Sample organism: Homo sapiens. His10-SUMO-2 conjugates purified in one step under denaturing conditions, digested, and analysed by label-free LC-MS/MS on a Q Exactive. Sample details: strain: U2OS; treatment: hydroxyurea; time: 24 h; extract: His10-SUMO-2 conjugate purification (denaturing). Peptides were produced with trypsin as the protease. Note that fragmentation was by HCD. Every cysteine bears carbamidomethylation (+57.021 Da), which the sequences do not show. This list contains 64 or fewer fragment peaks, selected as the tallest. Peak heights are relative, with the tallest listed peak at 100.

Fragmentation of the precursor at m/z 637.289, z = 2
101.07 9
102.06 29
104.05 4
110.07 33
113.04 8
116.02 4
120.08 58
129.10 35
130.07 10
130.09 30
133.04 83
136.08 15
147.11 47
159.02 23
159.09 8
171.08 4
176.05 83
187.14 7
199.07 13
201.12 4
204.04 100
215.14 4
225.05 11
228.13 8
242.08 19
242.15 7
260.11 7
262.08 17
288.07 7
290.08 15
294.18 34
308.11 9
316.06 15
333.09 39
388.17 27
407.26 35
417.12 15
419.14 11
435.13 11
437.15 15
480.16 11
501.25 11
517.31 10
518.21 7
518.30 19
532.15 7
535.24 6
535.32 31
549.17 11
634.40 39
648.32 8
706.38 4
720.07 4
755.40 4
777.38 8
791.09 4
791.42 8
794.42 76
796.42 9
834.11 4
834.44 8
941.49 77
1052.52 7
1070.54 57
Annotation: [(147.11, "y1"), (294.18, "y2"), (407.26, "y3"), (535.32, "y4"), (634.40, "y5"), (794.42, "y6"), (941.49, "y7"), (1070.54, "y8"), (204.04, "b1"), (333.09, "b2"), (480.16, "b3"), (129.10, "y1-H2O"), (130.09, "y1-NH3"), (517.31, "y4-H2O"), (518.30, "y4-NH3"), (1052.52, "y8-H2O"), (176.05, "a1"), (228.13, "internal VQ"), (242.15, "internal QL"), (260.11, "internal CV"), (308.11, "internal FC"), (388.17, "internal CVQ"), (419.14, "internal EFC-H2O"), (437.15, "internal EFC"), (501.25, "internal CVQL"), (101.07, "Imm-Q"), (102.06, "Imm-E"), (120.08, "Imm-F"), (133.04, "Imm-C(cam)")]
Possible peptides:
1. [Carbamyl]-CEFCVQLFK (99%)
Modifications: carbamylation on the N-terminus | Monoisotopic mass: 1272.5631 Da | Backbone bonds with an ion: 8 of 8 | Protein: PR domain zinc finger protein 2 (PRDM2, Q13029) | Position in protein: 1164-1172 | Organism: Homo sapiens | Neutral mass: 1272.563 Da | Stretches of unproven order: none